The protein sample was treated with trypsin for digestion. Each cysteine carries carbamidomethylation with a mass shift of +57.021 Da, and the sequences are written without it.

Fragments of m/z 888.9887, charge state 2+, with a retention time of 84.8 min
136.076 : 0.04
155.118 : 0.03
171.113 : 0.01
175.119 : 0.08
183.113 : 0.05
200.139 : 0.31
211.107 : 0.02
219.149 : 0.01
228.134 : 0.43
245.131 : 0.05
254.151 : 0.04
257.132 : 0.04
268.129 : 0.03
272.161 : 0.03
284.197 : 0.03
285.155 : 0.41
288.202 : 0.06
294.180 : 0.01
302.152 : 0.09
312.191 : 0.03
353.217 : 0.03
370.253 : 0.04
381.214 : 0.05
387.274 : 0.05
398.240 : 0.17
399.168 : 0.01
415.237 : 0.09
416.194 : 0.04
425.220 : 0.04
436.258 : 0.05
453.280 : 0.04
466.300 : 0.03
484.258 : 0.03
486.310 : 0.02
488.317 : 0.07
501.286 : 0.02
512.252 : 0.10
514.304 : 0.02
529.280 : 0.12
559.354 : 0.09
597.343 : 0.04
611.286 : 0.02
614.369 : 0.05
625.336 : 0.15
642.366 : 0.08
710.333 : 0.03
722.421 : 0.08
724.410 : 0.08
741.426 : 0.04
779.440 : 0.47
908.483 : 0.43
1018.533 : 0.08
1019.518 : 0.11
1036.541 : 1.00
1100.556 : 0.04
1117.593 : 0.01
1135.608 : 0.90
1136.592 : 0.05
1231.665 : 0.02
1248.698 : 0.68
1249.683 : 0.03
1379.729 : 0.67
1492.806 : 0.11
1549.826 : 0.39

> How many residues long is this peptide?
16 amino acid residues.

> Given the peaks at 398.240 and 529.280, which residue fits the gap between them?
The peaks are 131.040 apart, matching methionine (M) with residue mass 131.040.

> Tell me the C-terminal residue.
Arginine, R.

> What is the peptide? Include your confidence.
1. NIGLMLVQEGYATVIR	0.99

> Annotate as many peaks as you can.
Imm-Y = 136.076, int. IG = 171.113, y1 = 175.119, a2 = 200.139, b2-NH3 = 211.107, b2 = 228.134, int. LM = 245.131, int. ATV-H2O = 254.151, b3-NH3 = 268.129, int. ATV = 272.161, int. IGL = 284.197, b3 = 285.155, y2 = 288.202, int. GLM = 302.152, b4-NH3 = 381.214, y3 = 387.274, b4 = 398.240, int. IGLM = 415.237, y4 = 488.317, a5 = 501.286, b5-NH3 = 512.252, b5 = 529.280, y5 = 559.354, a6 = 614.369, b6-NH3 = 625.336, b6 = 642.366, y6 = 722.421, b7-NH3 = 724.410, b7 = 741.426, y7 = 779.440, y8 = 908.483, y9-H2O = 1018.533, y9-NH3 = 1019.518, y9 = 1036.541, y10-H2O = 1117.593, y10 = 1135.608, y11-NH3 = 1231.665, y11 = 1248.698, y12 = 1379.729, y13 = 1492.806, y14 = 1549.826